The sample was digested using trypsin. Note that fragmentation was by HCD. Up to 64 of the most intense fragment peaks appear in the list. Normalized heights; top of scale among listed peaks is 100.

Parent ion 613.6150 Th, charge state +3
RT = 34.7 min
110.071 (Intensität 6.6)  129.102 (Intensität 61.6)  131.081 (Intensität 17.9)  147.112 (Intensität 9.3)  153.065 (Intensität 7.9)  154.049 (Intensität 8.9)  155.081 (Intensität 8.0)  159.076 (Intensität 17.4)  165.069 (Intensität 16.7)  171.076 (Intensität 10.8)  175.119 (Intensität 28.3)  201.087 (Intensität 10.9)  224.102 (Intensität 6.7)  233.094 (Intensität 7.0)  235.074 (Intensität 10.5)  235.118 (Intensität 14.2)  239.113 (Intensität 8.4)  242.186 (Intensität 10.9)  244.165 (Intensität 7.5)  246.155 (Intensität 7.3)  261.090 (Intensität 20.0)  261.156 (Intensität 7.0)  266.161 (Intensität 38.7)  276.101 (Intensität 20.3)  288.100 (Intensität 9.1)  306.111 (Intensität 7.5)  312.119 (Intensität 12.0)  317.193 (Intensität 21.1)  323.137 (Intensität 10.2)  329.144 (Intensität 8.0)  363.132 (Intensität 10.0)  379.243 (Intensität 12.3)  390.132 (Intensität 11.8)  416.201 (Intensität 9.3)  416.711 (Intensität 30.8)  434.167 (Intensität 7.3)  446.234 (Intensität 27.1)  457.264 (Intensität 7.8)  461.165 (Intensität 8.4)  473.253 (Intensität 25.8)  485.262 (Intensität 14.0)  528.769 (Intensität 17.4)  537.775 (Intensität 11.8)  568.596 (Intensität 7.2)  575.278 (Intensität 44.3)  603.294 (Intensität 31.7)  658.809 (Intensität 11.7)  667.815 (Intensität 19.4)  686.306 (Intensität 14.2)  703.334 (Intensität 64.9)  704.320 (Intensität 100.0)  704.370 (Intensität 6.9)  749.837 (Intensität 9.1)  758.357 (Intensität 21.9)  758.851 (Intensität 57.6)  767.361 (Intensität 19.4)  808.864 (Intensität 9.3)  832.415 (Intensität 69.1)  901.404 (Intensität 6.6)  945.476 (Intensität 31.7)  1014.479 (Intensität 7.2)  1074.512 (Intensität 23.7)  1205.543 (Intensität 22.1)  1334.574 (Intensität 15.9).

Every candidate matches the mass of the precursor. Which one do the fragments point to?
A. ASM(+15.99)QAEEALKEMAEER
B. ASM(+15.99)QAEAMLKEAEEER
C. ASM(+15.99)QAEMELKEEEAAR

Answer: C
How many b and y ions match? 8 for A, 8 for B and 17 for C.

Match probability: 99%
Identified fragments: 175.12 = y_1, 246.16 = y_2, 317.19 = y_3, 446.23 = y_4, 575.28 = y_5, 704.32 = y_6, 832.42 = y_7, 416.71 = y_7++, 473.25 = y_8++, 537.78 = y_9++, 603.29 = y_10++, 667.82 = y_11++, 703.33 = y_12++, 767.36 = y_13++, 159.08 = b_2, 306.11 = b_3, 434.17 = b_4, 686.31 = y_6-H2O, 528.77 = y_9-H2O++, 658.81 = y_11-H2O++, 758.36 = y_13-H2O++, 758.85 = y_13-NH3++, 288.10 = b_3-H2O, 131.08 = a_2, 201.09 = internal-AE, 233.09 = internal-EM-CO, 235.07 = internal-SM(+15.99), 242.19 = internal-LK, 261.09 = internal-EM, 276.10 = internal-M(+15.99)Q, 329.14 = internal-QAE, 363.13 = internal-SM(+15.99)Q, 390.13 = internal-EME